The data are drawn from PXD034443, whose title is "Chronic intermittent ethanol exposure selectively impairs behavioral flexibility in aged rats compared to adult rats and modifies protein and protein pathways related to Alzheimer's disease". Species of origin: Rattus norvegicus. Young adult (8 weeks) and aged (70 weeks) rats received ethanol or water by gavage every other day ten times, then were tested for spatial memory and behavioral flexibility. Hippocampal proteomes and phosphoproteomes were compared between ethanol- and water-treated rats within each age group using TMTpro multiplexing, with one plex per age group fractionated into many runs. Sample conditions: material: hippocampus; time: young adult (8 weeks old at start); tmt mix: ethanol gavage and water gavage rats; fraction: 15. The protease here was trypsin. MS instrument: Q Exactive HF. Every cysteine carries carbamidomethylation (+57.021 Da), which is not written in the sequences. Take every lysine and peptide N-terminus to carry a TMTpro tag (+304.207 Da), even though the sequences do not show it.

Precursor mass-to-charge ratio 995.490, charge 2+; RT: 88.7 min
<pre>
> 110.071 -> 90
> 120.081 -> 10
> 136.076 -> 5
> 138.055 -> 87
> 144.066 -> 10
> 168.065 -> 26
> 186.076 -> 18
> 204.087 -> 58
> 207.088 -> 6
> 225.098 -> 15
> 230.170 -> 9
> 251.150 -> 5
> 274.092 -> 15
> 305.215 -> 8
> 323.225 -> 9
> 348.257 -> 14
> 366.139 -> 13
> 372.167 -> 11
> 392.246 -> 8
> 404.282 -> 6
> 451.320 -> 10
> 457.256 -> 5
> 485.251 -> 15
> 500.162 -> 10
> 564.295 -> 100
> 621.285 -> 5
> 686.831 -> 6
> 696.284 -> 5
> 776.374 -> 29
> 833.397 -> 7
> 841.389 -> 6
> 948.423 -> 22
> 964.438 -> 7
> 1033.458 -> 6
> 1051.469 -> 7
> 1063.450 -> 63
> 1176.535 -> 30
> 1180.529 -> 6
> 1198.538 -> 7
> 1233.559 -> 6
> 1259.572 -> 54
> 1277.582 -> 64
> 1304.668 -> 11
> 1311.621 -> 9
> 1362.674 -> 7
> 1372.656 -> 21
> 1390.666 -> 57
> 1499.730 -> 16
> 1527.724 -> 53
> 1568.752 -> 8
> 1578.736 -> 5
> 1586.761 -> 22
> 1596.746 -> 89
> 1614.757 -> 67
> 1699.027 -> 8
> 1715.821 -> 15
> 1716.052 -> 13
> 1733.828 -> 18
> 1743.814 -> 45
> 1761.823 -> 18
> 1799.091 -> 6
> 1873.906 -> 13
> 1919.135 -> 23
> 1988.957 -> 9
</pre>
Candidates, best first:
1. SGDPDGDDLTLHSFLP (confidence 0.99)
Modifications: only the fixed ones
Elemental formula: C81[13C]7H133N19[15N]2O31
Monoisotopic mass: 1988.9652 Da
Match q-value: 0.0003
Protein match: Selectin P ligand (Selplg, A0A8I6A4X3)
Residues: 415-430
Order not fixed by the main ion series: G2-D3, P4-D5, L15-P16
Labelled peaks:
564.295 b3
110.071 Imm-H
1596.746 b13-H2O
1614.757 b13
1277.582 b10
1063.450 b8
1390.666 b11
1259.572 b10-H2O
1527.724 b12
1743.814 b14-H2O
1176.535 b9
776.374 b5
948.423 b7
1586.761 a13
1372.656 b11-H2O
1733.828 a14
1761.823 b14
1499.730 a12
485.251 int(LHSF)
225.098 int(HS)
372.167 int(HSF)
500.162 int(PDGDD)
120.081 Imm-F
1311.621 y12-H2O
305.215 intact tag
392.246 b1
833.397 b6
1362.674 a11
207.088 int(HS-H2O)
251.150 int(LH)